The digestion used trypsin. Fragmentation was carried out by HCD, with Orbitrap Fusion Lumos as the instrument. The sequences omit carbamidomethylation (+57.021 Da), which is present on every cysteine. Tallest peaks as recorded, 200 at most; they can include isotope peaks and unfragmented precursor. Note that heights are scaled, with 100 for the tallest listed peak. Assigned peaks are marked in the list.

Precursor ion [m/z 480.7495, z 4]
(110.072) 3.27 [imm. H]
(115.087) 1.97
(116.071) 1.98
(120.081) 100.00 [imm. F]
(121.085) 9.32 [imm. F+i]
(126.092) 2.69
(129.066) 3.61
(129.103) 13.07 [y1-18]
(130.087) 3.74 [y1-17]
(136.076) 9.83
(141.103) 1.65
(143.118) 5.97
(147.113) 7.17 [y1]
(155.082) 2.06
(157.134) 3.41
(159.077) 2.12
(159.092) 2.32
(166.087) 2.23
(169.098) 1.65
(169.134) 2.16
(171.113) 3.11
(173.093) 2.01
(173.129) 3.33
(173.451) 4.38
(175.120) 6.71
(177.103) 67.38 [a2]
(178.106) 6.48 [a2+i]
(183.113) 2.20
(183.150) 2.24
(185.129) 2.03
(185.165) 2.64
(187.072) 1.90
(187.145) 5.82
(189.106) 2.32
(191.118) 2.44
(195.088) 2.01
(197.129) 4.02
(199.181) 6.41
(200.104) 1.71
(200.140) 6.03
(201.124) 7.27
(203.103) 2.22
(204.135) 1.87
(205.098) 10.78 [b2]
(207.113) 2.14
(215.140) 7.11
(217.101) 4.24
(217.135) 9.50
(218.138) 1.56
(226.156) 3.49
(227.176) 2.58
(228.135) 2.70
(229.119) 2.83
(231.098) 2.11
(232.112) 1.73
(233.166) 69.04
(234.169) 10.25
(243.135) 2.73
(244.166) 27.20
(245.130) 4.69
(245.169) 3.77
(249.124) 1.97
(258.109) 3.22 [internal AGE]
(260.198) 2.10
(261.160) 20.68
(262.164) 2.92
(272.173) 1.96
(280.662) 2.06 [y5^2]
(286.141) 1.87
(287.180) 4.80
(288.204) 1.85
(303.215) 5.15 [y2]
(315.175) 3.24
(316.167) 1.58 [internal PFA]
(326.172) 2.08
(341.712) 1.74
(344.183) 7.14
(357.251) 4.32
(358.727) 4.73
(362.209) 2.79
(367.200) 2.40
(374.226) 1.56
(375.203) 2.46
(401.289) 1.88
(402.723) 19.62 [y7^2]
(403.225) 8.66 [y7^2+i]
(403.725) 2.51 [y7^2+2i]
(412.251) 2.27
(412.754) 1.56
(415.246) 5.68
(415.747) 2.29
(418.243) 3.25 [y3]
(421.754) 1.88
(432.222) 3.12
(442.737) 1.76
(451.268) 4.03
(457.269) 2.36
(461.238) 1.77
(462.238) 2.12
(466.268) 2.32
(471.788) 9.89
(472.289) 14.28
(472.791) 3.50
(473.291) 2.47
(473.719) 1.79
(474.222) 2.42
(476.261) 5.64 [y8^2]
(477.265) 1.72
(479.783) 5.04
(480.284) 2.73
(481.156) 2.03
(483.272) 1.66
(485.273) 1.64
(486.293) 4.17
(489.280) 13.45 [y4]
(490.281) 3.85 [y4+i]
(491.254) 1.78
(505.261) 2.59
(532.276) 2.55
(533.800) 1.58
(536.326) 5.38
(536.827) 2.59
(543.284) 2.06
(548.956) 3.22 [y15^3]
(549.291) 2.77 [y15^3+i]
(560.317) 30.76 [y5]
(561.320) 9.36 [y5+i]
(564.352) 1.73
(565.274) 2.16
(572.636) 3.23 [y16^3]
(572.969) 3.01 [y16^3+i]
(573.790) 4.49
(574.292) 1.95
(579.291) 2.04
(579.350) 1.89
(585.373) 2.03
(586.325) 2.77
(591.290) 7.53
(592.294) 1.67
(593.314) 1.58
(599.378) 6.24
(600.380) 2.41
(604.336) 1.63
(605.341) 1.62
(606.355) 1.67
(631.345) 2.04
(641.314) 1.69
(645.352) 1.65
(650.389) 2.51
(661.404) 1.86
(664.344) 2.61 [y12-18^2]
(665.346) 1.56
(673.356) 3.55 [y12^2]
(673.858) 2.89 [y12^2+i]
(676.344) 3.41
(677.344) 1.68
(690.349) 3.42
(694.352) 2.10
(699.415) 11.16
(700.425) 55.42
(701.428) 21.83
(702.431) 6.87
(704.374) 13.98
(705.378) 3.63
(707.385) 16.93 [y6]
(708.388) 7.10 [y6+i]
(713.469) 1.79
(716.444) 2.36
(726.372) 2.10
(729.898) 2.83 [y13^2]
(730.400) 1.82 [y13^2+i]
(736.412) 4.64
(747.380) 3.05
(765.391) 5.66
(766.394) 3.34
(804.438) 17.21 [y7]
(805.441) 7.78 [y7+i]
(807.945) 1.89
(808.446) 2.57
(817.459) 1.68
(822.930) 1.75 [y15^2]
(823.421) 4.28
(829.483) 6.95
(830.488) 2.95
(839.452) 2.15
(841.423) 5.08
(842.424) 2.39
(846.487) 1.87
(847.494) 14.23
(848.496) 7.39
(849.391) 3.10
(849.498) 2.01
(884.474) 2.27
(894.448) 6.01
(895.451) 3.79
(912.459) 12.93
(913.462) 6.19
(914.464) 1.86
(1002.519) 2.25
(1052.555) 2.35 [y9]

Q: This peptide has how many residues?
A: The peptide is 18 residues long.

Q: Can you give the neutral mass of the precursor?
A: 1918.969 Da, from (m/z − 1.00728) × 4.

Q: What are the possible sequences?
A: {"GFAGELGHVTFPFAADRK": "99%"}
Apparently also in the isolation window: LFTLEIPK, 2+, precursor 480.79. Ions: 244.17 [y2], 261.16 [b2], 357.25 [y3], 362.21 [b3], 486.29 [y4], 599.38 [y5], 604.34 [b5], 700.43 [y6], 847.49 [y7]